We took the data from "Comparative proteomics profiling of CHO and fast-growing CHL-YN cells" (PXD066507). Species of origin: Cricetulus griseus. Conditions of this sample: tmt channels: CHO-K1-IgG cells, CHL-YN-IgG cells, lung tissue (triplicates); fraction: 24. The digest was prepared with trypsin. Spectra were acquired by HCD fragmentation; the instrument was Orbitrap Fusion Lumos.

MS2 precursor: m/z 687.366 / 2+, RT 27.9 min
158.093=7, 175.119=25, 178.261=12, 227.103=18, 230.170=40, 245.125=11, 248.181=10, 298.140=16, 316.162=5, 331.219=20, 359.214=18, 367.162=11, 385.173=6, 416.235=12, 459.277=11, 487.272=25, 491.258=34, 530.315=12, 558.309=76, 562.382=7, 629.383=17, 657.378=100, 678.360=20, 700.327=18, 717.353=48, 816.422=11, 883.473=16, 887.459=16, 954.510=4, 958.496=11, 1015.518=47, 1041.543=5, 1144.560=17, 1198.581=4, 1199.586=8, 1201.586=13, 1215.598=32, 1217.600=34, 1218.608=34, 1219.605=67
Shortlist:
#1 (tmt)-EGAAVPEASASR	99%
Intensity explained: 72%; Bond coverage: 9 of 11; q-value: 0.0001; Neutral mass: 1372.717 Da; Residues the ladder does not order: P6-E7, A10-S11
What each peak is:
657.378 b5
558.309 b4
717.353 y7
1015.518 y11
230.170 whole tag
491.258 y5
487.272 b3
175.119 y1
678.360 p-H2O^2
331.219 a1
359.214 b1
700.327 y7-NH3
227.103 int. PE
629.383 a5
883.473 b7
887.459 y9
298.140 int. PEA
416.235 b2
530.315 a4
816.422 y8
958.496 y10
245.125 y2-NH3
459.277 a3
158.093 y1-NH3
385.173 int. PEAS
1041.543 b9
316.162 y3-NH3
954.510 b8